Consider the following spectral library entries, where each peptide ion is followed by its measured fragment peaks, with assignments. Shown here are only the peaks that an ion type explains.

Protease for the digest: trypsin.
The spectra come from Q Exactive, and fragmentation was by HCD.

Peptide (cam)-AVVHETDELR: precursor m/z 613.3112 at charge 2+
86.097, 50 immonium L/I; 101.071, 44 a1; 110.072, 19 immonium H; 175.119, 31 y1; 200.139, 100 a2
228.134, 80 b2; 288.203, 34 y2; 327.202, 14 b3; 417.247, 14 y3; 450.214, 49 y7 2+
499.748, 36 y8 2+; 549.282, 37 y9 2+; 633.322, 21 y5; 762.363, 36 y6; 899.421, 68 y7
998.489, 60 y8
Match confidence: probable, 85%

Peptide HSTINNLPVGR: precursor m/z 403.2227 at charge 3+
86.097, 94 immonium L/I; 87.056, 19 immonium N; 110.072, 9 immonium H; 169.134, 10 internal-PV-CO; 175.119, 23 y1
187.144, 12 internal-TI-CO; 197.129, 8 internal-PV; 206.121, 11 y4-NH3 2+; 214.634, 9 y4 2+; 215.138, 21 internal-TI
232.141, 6 y2; 326.145, 8 b3; 331.208, 8 y3; 428.261, 100 y4; 439.230, 7 b4
553.273, 20 b5; 650.287, 8 b6-NH3; 667.315, 27 b6
Match confidence: confident, 99%